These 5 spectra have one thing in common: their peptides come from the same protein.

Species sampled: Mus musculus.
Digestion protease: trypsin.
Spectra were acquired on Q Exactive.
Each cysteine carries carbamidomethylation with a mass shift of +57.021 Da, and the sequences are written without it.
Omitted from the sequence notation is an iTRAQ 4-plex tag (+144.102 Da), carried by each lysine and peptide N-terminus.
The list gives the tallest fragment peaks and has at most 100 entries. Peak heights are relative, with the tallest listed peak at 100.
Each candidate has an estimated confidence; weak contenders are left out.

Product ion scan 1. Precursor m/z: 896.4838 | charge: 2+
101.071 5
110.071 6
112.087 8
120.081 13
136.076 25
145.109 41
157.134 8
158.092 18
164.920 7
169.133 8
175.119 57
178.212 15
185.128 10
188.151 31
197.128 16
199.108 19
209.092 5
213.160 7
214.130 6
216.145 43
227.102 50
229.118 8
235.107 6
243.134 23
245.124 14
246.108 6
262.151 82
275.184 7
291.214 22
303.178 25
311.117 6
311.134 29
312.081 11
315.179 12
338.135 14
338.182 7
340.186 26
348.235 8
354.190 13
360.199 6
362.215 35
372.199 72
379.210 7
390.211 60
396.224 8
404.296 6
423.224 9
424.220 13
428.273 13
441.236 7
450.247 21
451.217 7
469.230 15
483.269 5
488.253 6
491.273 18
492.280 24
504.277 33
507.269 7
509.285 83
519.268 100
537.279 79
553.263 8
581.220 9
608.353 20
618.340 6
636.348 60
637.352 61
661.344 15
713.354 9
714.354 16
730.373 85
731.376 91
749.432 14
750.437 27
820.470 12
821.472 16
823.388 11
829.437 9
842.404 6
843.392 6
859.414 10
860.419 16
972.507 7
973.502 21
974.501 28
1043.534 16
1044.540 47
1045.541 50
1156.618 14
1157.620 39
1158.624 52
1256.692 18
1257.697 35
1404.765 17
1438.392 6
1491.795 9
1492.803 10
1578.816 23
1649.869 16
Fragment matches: 112.087 immonium R-NH3, 120.081 immonium F, 145.109 cleaved tag, 157.134 LA-CO internal, 158.092 y1-NH3, 175.119 y1, 185.128 LA internal, 188.151 a1, 199.108 EP-CO internal, 209.092 EP-H2O internal, 213.160 VL internal, 216.145 b1, 227.102 EP internal, 235.107 SF internal, 243.134 LE internal, 245.124 y2-NH3, 262.151 y2, 275.184 a2, 303.178 b2, 340.186 LEP internal, 362.215 a3, 372.199 b3-H2O, 390.211 b3, 469.230 LEPE internal, 504.277 y4, 509.285 a4, 519.268 b4-H2O, 537.279 b4, 608.353 a5, 618.340 b5-H2O, 636.348 b5, 730.373 y6, 749.432 b6, 820.470 b7, 859.414 y7, 972.507 y8, 1043.534 y9, 1156.618 y10
ID: ASSFVLALEPELESR
Confidence: secure

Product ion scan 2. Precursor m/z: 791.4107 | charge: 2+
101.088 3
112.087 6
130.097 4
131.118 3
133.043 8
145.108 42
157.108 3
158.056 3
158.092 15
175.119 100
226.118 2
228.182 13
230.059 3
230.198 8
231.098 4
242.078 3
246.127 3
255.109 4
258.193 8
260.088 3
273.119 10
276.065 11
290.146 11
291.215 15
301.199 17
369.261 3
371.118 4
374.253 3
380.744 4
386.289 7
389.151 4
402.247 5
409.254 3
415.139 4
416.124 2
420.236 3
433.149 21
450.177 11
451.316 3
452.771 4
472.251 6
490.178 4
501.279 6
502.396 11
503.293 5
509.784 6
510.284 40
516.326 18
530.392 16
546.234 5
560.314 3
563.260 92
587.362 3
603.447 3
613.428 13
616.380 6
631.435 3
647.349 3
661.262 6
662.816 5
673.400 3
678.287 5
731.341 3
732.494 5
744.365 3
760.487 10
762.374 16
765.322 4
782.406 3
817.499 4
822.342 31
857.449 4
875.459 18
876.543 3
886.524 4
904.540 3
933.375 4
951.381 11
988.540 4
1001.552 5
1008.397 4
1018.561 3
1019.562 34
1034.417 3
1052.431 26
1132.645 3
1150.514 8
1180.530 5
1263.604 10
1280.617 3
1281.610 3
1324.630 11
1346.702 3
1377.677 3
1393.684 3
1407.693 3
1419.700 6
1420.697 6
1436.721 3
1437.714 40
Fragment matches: 112.087 immonium R-NH3, 133.043 immonium C(cam), 145.108 cleaved tag, 157.108 y1-H2O, 158.092 y1-NH3, 175.119 y1, 230.198 a1, 231.098 TE internal, 242.078 GSD-H2O internal, 258.193 b1, 260.088 GSD internal, 273.119 y2-NH3, 276.065 CD internal, 290.146 y2, 374.253 KT internal, 389.151 DLC internal, 409.254 b5++, 433.149 y3-NH3, 450.177 y3, 452.771 b6++, 501.279 b7-H2O++, 502.396 a2, 503.293 KTE internal, 510.284 b7++, 530.392 b2, 546.234 y4-NH3, 560.314 KTEG internal, 563.260 y4, 603.447 a3, 613.428 b3-H2O, 631.435 b3, 661.262 y5-NH3, 662.816 y10++, 678.287 y5, 760.487 b4, 765.322 y6, 782.406 prec-H2O++, 817.499 b5, 822.342 y7, 876.543 a6, 886.524 b6-H2O, 904.540 b6, 933.375 y8-H2O, 951.381 y8, 1001.552 b7-H2O, 1019.562 b7, 1034.417 y9-H2O, 1052.431 y9, 1132.645 b8, 1324.630 y10, 1407.693 b10
ID: LKTEGSDLCDR
Confidence: secure

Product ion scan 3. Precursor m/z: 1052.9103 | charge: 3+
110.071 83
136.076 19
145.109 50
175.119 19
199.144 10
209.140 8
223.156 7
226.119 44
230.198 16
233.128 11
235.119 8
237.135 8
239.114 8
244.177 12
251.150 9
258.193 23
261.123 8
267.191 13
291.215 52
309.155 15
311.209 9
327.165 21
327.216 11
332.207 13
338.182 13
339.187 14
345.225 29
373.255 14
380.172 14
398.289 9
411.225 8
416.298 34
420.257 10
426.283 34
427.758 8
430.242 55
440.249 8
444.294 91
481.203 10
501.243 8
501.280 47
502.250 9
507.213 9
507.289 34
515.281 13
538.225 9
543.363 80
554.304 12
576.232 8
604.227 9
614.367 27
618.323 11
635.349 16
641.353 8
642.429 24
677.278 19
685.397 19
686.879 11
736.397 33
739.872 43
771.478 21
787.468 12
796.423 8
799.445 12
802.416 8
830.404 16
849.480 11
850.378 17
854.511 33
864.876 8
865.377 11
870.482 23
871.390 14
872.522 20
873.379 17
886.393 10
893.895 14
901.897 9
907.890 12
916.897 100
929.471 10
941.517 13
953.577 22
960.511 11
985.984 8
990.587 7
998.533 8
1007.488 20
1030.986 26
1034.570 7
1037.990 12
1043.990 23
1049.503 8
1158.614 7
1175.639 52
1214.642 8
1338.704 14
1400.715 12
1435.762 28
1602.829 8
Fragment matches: 110.071 immonium H, 136.076 immonium Y, 145.109 cleaved tag, 199.144 VV internal, 209.140 HV-CO internal, 223.156 LH-CO internal, 230.198 a1, 233.128 PY-CO internal, 235.119 HP internal, 237.135 HV internal, 239.114 TH internal, 251.150 LH internal, 258.193 b1, 261.123 PY internal, 291.215 y1, 309.155 PTQ-H2O internal, 327.165 PTQ internal, 327.216 b2-H2O, 338.182 THV internal, 345.225 b2, 416.298 a3, 420.257 y2, 426.283 b3-H2O, 440.249 PTQI internal, 444.294 b3, 501.243 VYTH internal, 507.289 y3, 543.363 b4, 618.323 y4-NH3, 635.349 y4, 642.429 b5, 686.879 b11++, 736.397 y5, 771.478 b6, 849.480 y6, 854.511 b7-H2O, 872.522 b7, 953.577 b8-H2O, 960.511 y7-NH3, 1158.614 y9-NH3, 1175.639 y9, 1338.704 y10, 1435.762 y11
ID: ISVVVETVYTHVLHPYPTQITQSEK
Confidence: secure

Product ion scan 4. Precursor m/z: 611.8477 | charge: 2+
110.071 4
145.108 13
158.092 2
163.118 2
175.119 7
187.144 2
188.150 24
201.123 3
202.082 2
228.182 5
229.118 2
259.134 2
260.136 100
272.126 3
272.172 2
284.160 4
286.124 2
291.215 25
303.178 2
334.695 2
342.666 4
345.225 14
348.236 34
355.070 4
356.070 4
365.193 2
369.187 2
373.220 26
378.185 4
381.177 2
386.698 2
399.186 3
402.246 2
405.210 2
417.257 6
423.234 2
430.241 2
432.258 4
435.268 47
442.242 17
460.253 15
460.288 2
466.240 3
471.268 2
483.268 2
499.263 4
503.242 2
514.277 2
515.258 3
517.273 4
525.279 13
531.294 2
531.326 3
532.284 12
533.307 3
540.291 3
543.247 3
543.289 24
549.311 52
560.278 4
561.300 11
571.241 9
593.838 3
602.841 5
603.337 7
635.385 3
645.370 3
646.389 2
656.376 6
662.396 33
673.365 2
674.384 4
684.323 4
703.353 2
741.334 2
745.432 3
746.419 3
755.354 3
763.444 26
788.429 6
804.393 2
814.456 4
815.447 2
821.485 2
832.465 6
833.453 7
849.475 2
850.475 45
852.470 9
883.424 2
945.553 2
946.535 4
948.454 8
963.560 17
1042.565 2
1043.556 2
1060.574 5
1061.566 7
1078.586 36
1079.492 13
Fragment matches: 145.108 cleaved tag, 201.123 IS internal, 202.082 NS internal, 260.136 b1, 291.215 y1, 345.225 a2, 348.236 y2, 373.220 b2, 417.257 y3-H2O, 432.258 a3, 435.268 y3, 442.242 b3-H2O, 460.253 b3, 532.284 y4-NH3, 533.307 a4, 543.289 b4-H2O, 549.311 y4, 561.300 b4, 602.841 prec-H2O++, 603.337 prec-NH3++, 645.370 y5-NH3, 646.389 a5, 656.376 b5-H2O, 662.396 y5, 674.384 b5, 745.432 y6-H2O, 746.419 y6-NH3, 763.444 y6, 788.429 b6, 832.465 y7-H2O, 833.453 y7-NH3, 850.475 y7, 945.553 y8-H2O, 946.535 y8-NH3, 963.560 y8
ID: DISTLNSGK
Confidence: secure

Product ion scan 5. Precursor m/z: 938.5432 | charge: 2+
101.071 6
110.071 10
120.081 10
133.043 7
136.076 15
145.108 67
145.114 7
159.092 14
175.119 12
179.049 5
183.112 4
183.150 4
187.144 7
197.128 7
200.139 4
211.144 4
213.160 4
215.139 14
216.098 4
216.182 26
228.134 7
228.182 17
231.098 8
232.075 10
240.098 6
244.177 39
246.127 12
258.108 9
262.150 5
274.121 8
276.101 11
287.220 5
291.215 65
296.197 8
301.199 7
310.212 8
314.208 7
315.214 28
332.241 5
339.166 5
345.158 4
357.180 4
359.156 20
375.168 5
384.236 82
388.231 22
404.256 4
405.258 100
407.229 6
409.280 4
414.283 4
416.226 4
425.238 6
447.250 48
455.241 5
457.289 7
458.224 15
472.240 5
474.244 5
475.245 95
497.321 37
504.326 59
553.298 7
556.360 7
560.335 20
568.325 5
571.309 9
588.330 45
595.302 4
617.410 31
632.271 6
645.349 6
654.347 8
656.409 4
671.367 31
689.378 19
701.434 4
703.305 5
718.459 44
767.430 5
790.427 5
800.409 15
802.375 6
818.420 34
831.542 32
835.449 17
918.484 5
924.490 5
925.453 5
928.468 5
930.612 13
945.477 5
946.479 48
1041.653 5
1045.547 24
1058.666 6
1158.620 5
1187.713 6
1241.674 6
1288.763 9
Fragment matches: 101.071 immonium Q, 133.043 immonium C(cam), 145.108 cleaved tag, 187.144 IT-CO internal, 197.128 IT-H2O internal, 200.139 QV-CO internal, 213.160 VL internal, 215.139 IT internal, 216.182 a1, 228.134 QV internal, 231.098 TE internal, 232.075 AC internal, 240.098 EQ-H2O internal, 244.177 b1, 246.127 CI-CO internal, 258.108 EQ internal, 274.121 CI internal, 287.220 a2, 291.215 y1, 296.197 VLT-H2O internal, 314.208 VLT internal, 315.214 b2, 339.166 EQV-H2O internal, 345.158 ACI internal, 357.180 EQV internal, 359.156 TEQ internal, 375.168 CIT internal, 388.231 y2-NH3, 405.258 y2, 447.250 a3, 458.224 TEQV internal, 472.240 ITEQ internal, 475.245 b3, 504.326 y3, 560.335 a4, 588.330 b4, 617.410 y4, 671.367 b5-H2O, 689.378 b5, 718.459 y5, 790.427 a6, 800.409 b6-H2O, 818.420 b6, 831.542 y6, 918.484 a7, 928.468 b7-H2O, 930.612 y7, 946.479 b7, 1045.547 b8, 1058.666 y8, 1187.713 y9, 1241.674 b10-H2O, 1288.763 y10
ID: VACITEQVLTLVNK
Confidence: secure

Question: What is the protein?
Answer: Dolichyl-diphosphooligosaccharide--protein glycosyltransferase subunit 1 (Rpn1, Q91YQ5).

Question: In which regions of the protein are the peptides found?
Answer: ASSFVLALEPELESR (67-81), ISVVVETVYTHVLHPYPTQITQSEK (128-152), VACITEQVLTLVNK (476-489), DISTLNSGK (509-517), LKTEGSDLCDR (538-548).

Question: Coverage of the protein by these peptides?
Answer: 12% of the sequence (74 out of 608 residues).